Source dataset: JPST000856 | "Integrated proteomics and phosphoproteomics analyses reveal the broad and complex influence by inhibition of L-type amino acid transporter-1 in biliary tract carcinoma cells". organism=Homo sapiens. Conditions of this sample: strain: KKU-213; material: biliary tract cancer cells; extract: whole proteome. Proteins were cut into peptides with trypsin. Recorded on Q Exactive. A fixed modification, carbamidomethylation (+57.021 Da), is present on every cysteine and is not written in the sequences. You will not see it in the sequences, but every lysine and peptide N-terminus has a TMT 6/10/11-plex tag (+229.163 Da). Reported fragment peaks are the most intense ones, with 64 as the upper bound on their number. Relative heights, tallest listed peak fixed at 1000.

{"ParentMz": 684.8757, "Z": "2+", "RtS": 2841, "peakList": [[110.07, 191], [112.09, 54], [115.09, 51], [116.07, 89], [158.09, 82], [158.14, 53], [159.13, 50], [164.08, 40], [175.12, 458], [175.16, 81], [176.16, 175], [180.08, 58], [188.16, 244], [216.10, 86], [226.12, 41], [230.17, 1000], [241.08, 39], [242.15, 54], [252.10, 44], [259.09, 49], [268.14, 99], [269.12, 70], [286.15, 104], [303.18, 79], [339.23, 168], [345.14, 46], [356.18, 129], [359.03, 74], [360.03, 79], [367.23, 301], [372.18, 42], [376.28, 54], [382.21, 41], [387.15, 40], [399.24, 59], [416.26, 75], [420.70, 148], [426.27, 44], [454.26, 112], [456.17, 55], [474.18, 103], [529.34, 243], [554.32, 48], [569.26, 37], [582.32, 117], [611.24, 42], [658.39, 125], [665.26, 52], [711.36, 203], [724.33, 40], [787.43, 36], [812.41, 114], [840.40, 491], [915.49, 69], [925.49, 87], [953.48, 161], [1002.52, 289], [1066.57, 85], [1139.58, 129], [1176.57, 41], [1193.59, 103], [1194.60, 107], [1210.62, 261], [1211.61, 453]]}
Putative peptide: HSQEELLQR, probability 0.99
Modifications: only the fixed ones
Calculated mass: 1367.7360 Da
Explained intensity: 68%
Bond coverage: 8 of 8
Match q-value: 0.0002
Species: Homo sapiens
Measured neutral mass: 1367.737 Da
Stretches of unproven order: none
Ion assignments:
mz,ion
110.07,imm. H
112.09,imm. R-NH3
158.09,y1-NH3
175.12,y1
216.10,int SQ
230.17,tag ion
241.08,int EE-H2O
242.15,int LQ
259.09,int EE
286.15,y2-NH3
303.18,y2
339.23,a1
345.14,int SQE
356.18,b4^2
367.23,b1
372.18,int EEL
387.15,int QEE
399.24,y3-NH3
416.26,y3
420.70,b5^2
426.27,a2
454.26,b2
474.18,int SQEE
529.34,y4
554.32,a3
582.32,b3
658.39,y5
711.36,b4
787.43,y6
812.41,a5
840.40,b5
915.49,y7
925.49,a6
953.48,b6
1002.52,y8
1066.57,b7